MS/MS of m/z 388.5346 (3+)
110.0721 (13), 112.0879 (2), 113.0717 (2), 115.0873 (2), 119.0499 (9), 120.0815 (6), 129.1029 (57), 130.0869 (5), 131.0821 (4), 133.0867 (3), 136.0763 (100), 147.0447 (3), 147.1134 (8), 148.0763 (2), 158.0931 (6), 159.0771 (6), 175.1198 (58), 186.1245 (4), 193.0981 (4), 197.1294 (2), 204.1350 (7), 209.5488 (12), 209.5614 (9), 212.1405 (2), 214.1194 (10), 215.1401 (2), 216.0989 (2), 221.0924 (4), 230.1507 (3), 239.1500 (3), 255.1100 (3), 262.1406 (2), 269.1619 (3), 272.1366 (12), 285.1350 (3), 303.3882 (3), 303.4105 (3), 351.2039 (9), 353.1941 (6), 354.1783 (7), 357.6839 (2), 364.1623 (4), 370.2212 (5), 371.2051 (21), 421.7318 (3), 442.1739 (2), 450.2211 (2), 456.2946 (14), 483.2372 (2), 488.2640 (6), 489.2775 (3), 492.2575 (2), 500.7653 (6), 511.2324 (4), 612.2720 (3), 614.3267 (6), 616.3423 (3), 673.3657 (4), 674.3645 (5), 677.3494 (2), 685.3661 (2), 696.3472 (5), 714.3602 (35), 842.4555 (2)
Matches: {"YGTKPEHFGK": 0.99}
Chemical formula: C54H78N14O15
Calculated mass: 1162.5771 Da
Precursor error: +4.2 ppm
Stretches of unproven order: P5-E6
Assignments:
110.0721 13 Imm-H
112.0879 2 unassigned
113.0717 2 unassigned
115.0873 2 unassigned
119.0499 9 unassigned
120.0815 6 Imm-F
129.1029 57 y1-H2O
130.0869 5 y1-NH3
131.0821 4 unassigned
133.0867 3 unassigned
136.0763 100 Imm-Y
147.0447 3 unassigned
147.1134 8 y1
148.0763 2 unassigned
158.0931 6 unassigned
159.0771 6 unassigned
175.1198 58 unassigned
186.1245 4 y2-H2O
193.0981 4 a2
197.1294 2 unassigned
204.1350 7 y2
209.5488 12 unassigned
209.5614 9 unassigned
212.1405 2 unassigned
214.1194 10 unassigned
215.1401 2 unassigned
216.0989 2 unassigned
221.0924 4 b2
230.1507 3 unassigned
239.1500 3 unassigned
255.1100 3 unassigned
262.1406 2 unassigned
269.1619 3 unassigned
272.1366 12 unassigned
285.1350 3 unassigned
303.3882 3 unassigned
303.4105 3 unassigned
351.2039 9 y3
353.1941 6 unassigned
354.1783 7 unassigned
357.6839 2 y6 2+
364.1623 4 int. PEH
370.2212 5 unassigned
371.2051 21 unassigned
421.7318 3 y7 2+
442.1739 2 unassigned
450.2211 2 unassigned
456.2946 14 unassigned
483.2372 2 unassigned
488.2640 6 y4
489.2775 3 unassigned
492.2575 2 y9-NH3 2+
500.7653 6 y9 2+
511.2324 4 int. PEHF
612.2720 3 unassigned
614.3267 6 unassigned
616.3423 3 unassigned
673.3657 4 unassigned
674.3645 5 unassigned
677.3494 2 unassigned
685.3661 2 unassigned
696.3472 5 y6-H2O
714.3602 35 y6
842.4555 2 y7

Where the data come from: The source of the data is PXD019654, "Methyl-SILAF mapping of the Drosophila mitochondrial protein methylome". The sample analysed here came from Drosophila melanogaster. Proteins were digested with trypsin. The fragments were produced by HCD.